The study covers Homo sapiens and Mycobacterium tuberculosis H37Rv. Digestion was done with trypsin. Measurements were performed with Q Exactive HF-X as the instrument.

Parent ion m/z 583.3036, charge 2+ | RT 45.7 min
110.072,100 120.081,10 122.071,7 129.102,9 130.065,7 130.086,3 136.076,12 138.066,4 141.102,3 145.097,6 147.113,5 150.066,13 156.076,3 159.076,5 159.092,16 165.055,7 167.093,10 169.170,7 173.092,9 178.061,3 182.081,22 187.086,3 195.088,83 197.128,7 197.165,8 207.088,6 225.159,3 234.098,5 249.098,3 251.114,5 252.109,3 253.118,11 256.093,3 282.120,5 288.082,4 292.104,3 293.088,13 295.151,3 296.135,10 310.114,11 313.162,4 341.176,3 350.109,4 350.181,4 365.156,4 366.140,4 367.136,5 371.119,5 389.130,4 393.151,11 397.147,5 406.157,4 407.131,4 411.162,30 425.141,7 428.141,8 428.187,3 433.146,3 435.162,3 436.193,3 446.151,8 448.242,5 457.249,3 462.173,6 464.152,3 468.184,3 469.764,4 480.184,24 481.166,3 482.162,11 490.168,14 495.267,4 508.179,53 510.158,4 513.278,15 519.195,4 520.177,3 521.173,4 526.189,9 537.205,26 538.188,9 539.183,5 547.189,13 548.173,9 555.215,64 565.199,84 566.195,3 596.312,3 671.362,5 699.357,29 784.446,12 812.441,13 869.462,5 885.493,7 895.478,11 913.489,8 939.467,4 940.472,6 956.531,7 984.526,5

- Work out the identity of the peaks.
  182.081 y1, 253.118 y2, 513.278 b5, 699.357 b6, 350.181 b6^2+, 812.441 b7, 913.489 b8, 457.249 b8^2+, 984.526 b9, 495.267 b5-H2O, 341.176 b6-H2O^2+, 895.478 b8-H2O, 448.242 b8-H2O^2+, 671.362 a6, 784.446 a7, 885.493 a8, 956.531 a9, 136.076 immonium Y, 159.092 immonium W

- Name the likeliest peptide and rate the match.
  RAPSTWLTAY
Match confidence: 98%

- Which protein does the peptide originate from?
  Complement C3 (C3, P01024, Homo sapiens), residues 1072 to 1081.

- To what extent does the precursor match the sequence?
  Calc. m/z 583.3037, error -0.1 ppm.

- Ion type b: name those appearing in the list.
  b5, b6, b7, b8 and b9.

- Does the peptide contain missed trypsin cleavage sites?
  1, located after R1.